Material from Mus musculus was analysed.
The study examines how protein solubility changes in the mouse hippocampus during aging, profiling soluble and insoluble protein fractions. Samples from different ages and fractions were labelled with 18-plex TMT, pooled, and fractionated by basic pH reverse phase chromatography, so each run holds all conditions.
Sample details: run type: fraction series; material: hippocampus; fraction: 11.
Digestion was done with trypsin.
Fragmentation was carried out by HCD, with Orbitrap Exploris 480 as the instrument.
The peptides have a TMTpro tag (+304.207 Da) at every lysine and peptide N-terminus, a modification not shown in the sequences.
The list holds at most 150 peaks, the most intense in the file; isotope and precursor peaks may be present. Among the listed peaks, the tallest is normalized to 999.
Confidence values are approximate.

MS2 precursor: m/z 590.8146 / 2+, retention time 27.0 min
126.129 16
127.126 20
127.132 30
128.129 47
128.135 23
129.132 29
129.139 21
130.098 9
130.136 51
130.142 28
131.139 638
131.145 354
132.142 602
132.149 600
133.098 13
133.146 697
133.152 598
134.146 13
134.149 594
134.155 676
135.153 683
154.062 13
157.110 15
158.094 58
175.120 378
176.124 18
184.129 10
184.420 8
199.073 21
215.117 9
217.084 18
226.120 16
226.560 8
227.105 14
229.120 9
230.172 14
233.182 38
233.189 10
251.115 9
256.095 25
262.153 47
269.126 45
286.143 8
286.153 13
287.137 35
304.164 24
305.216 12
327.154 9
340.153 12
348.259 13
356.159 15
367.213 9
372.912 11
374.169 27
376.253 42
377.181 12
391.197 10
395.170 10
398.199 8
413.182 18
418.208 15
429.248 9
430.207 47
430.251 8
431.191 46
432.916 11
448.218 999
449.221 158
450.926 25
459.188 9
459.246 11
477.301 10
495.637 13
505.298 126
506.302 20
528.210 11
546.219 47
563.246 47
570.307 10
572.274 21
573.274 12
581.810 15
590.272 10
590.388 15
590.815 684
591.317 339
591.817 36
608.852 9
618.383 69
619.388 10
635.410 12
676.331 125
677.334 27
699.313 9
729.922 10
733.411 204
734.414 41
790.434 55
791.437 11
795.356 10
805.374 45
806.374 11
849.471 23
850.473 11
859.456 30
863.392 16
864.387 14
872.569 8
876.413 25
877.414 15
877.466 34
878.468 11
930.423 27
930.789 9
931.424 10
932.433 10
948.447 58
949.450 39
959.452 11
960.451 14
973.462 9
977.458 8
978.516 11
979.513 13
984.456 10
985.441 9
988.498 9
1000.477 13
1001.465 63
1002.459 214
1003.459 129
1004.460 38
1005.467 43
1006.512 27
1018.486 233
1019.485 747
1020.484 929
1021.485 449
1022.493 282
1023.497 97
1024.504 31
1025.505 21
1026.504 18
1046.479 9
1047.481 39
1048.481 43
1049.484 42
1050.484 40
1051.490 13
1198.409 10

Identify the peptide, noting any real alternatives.
AELDGSER [very strong, 99%]

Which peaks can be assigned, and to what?
126.129 [reporter]; 127.126 [reporter]; 127.132 [reporter]; 128.129 [reporter]; 128.135 [reporter]; 129.132 [reporter]; 129.139 [reporter]; 130.136 [reporter]; 130.142 [reporter]; 131.139 [reporter]; 131.145 [reporter]; 132.142 [reporter]; 132.149 [reporter]; 133.146 [reporter]; 133.152 [reporter]; 134.146 [reporter]; 134.149 [reporter]; 134.155 [reporter]; 135.153 [reporter]; 157.110 [y1-H2O]; 158.094 [y1-NH3]; 175.120 [y1]; 176.124 [y1 isotope]; 199.073 [SE-H2O internal]; 217.084 [SE internal]; 229.120 [LD internal]; 286.143 [LDG internal]; 286.153 [y2-H2O]; 287.137 [y2-NH3]; 304.164 [y2]; 305.216 [whole tag]; 348.259 [a1]; 374.169 [y3-NH3]; 376.253 [b1]; 391.197 [y3]; 430.207 [y4-H2O]; 431.191 [y4-NH3]; 448.218 [y4]; 449.221 [y4 isotope]; 477.301 [a2]; 505.298 [b2]; 506.302 [b2 isotope]; 546.219 [y5-NH3]; 563.246 [y5]; 581.810 [precursor-H2O^2]; 590.815 [precursor^2]; 591.317 [precursor^2 isotope]; 591.817 [precursor^2 2nd isotope]; 618.383 [b3]; 619.388 [b3 isotope]; 676.331 [y6]; 677.334 [y6 isotope]; 733.411 [b4]; 734.414 [b4 isotope]; 790.434 [b5]; 791.437 [b5 isotope]; 805.374 [y7]; 806.374 [y7 isotope]; 849.471 [a6]; 850.473 [a6 isotope]; 859.456 [b6-H2O]; 877.466 [b6]; 878.468 [b6 isotope]; 978.516 [a7]; 979.513 [a7 isotope]; 988.498 [b7-H2O]; 1006.512 [b7]